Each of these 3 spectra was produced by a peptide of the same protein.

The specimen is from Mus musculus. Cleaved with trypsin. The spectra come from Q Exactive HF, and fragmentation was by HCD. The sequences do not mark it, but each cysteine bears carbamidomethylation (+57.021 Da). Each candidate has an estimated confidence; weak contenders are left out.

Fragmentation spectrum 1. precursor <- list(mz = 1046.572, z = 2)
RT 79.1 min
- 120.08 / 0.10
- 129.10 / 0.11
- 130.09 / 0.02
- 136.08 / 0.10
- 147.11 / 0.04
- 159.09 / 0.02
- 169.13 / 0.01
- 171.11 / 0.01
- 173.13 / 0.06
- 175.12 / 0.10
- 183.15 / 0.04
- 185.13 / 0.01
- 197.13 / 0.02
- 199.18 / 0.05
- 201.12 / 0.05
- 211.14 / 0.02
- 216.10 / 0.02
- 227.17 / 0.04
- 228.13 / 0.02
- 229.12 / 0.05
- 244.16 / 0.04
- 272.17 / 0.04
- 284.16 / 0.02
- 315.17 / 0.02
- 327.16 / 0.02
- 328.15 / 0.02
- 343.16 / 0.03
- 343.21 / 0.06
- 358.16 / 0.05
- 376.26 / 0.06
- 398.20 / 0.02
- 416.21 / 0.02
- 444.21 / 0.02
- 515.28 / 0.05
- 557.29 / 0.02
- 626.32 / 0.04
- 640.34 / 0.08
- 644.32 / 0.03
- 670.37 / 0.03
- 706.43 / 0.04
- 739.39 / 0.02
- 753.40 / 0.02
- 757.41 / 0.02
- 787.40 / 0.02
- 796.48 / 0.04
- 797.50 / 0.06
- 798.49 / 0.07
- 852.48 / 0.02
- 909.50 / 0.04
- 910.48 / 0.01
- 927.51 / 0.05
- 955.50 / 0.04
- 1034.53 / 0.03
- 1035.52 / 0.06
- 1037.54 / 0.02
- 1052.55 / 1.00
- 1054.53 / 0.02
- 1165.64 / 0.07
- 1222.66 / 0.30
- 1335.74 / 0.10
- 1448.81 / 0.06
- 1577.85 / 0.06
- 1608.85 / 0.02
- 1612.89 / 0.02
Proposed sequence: TVTNVELLGLPPAFPAEAPR (99%)
Peaks accounted for: 120.08 -> F immonium, 171.11 -> int(LG), 173.13 -> a2+, 175.12 -> y1+, 183.15 -> int(LP-CO), 199.18 -> int(LL-CO), 201.12 -> b2+, 211.14 -> int(LP), 216.10 -> int(TN), 227.17 -> int(LL), 229.12 -> int(VE), 272.17 -> y2+, 284.16 -> b3-H2O+, 315.17 -> int(VTN), 343.16 -> int(NVE), 343.21 -> y3+, 398.20 -> b4-H2O+, 416.21 -> b4+, 444.21 -> int(TNVE), 515.28 -> b5+, 626.32 -> b6-H2O+, 640.34 -> y6+, 644.32 -> b6+, 739.39 -> b7-H2O+, 757.41 -> b7+, 787.40 -> y7+, 852.48 -> b8-H2O+, 909.50 -> b9-H2O+, 910.48 -> b9-NH3+, 927.51 -> b9+, 955.50 -> y9+, 1034.53 -> y10-H2O+, 1035.52 -> y10-NH3+, 1052.55 -> y10+, 1165.64 -> y11+, 1222.66 -> y12+, 1335.74 -> y13+, 1448.81 -> y14+, 1577.85 -> y15+

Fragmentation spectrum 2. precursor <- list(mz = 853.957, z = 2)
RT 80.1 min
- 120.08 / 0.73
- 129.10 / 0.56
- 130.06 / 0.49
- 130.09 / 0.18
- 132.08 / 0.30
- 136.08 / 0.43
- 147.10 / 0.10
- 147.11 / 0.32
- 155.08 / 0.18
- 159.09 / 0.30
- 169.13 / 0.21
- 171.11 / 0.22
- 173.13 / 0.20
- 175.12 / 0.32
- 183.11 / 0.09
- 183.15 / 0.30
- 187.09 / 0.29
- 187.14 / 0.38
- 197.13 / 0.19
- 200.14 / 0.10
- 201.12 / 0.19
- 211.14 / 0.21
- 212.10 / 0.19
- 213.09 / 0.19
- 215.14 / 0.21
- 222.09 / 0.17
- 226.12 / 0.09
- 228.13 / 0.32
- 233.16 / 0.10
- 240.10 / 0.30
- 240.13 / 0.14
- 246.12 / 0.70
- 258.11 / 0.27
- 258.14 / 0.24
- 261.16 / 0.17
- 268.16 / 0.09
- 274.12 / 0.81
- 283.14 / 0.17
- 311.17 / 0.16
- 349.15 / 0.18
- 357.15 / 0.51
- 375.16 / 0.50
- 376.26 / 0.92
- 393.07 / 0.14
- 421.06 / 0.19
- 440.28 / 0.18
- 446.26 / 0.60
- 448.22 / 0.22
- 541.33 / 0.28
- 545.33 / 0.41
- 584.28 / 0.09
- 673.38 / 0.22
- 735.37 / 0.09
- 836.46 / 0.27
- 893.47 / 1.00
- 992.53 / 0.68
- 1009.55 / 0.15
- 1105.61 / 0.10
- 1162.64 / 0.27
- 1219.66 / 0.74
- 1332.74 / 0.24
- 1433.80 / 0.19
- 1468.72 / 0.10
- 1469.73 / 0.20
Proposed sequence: SWTLGGLVGYQVGLEK (99%)
Peaks accounted for: 129.10 -> y1-H2O+, 130.09 -> y1-NH3+, 136.08 -> Y immonium, 147.11 -> y1+, 159.09 -> W immonium, 171.11 -> int(LG), 187.14 -> int(TL-CO), 197.13 -> int(TL-H2O), 200.14 -> int(QV-CO), 215.14 -> int(TL), 228.13 -> int(QV), 246.12 -> a2+, 258.14 -> y2-H2O+, 274.12 -> b2+, 349.15 -> int(GYQ), 357.15 -> b3-H2O+, 375.16 -> b3+, 446.26 -> y4+, 448.22 -> int(VGYQ), 545.33 -> y5+, 584.28 -> b6-H2O+, 673.38 -> y6+, 836.46 -> y7+, 893.47 -> y8+, 992.53 -> y9+, 1105.61 -> y10+, 1162.64 -> y11+, 1219.66 -> y12+, 1332.74 -> y13+, 1433.80 -> y14+

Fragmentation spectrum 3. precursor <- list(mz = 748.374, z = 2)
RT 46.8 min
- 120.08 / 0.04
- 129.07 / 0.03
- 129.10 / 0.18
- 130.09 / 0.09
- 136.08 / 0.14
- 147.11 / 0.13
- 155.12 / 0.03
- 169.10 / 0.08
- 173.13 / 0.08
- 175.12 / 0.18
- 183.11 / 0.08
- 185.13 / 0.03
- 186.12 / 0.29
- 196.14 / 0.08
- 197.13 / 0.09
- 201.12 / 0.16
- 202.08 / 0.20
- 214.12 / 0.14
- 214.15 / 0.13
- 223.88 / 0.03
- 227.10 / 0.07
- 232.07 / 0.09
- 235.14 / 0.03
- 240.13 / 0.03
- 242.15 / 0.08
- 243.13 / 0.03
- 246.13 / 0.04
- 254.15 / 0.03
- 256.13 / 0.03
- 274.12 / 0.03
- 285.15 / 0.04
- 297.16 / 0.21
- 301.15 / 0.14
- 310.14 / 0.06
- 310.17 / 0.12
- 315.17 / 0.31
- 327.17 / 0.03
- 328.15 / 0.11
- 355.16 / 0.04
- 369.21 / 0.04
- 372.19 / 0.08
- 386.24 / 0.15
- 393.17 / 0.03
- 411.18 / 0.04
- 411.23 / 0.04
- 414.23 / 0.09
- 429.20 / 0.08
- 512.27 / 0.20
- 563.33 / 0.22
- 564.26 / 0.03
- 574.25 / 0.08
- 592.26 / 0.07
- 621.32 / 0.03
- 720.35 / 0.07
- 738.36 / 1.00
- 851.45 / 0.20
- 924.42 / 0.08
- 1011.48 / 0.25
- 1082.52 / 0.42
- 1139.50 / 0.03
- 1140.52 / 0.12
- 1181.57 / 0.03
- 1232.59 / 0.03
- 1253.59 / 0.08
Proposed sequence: LSNVACIPETTYK (99%)
Peaks accounted for: 129.10 -> y1-H2O+, 130.09 -> y1-NH3+, 136.08 -> Y immonium, 147.11 -> y1+, 173.13 -> a2+, 183.11 -> b2-H2O+, 186.12 -> int(NV-CO), 201.12 -> b2+, 202.08 -> int(SN), 214.12 -> int(NV), 227.10 -> int(PE), 232.07 -> int(AC), 246.13 -> int(CI-CO), 274.12 -> int(CI), 285.15 -> int(NVA), 297.16 -> b3-H2O+, 301.15 -> int(SNV), 310.14 -> int(PET-H2O), 310.17 -> y2+, 315.17 -> b3+, 328.15 -> int(PET), 372.19 -> int(SNVA), 386.24 -> a4+, 414.23 -> b4+, 429.20 -> int(PETT), 512.27 -> y4+, 592.26 -> int(PETTY), 720.35 -> y6-H2O+, 738.36 -> y6+, 851.45 -> y7+, 1011.48 -> y8+, 1082.52 -> y9+, 1181.57 -> y10+

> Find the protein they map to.
ATP-dependent RNA helicase TDRD9 (Tdrd9, Q14BI7).

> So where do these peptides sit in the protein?
TVTNVELLGLPPAFPAEAPR (19-38), LSNVACIPETTYK (118-130), SWTLGGLVGYQVGLEK (206-221).

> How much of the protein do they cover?
In residues: 49 of 1383, or 4%.